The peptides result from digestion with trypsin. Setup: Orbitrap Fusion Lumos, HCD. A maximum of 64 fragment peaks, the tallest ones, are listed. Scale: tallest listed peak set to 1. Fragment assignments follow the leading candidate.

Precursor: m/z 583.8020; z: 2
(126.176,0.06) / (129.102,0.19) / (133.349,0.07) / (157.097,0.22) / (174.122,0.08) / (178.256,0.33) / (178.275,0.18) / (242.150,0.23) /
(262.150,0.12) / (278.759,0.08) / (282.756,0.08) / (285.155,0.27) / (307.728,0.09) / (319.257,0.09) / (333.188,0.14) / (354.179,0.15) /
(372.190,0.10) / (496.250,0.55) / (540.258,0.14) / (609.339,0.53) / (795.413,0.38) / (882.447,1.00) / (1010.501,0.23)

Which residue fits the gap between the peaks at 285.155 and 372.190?
For a gap of 87.035, the match is serine (S), with residue mass 87.032.

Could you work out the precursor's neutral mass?
A neutral mass of 1165.589 Da follows from (m/z − 1.00728) × 2.

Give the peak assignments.
129.102	a1
157.097	b1
262.150	y2
285.155	b2
333.188	y3
354.179	b3-H2O
372.190	b3
496.250	y4
540.258	b4-H2O
609.339	y5
795.413	y6
882.447	y7
1010.501	y8

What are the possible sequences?
  (carb)-LQSWLYASR (0.90)

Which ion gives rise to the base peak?
The ion y7 accounts for m/z 882.447: the last 7 residues (SWLYASR), charge 1+.

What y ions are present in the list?
y2, y3, y4, y5, y6, y7 and y8.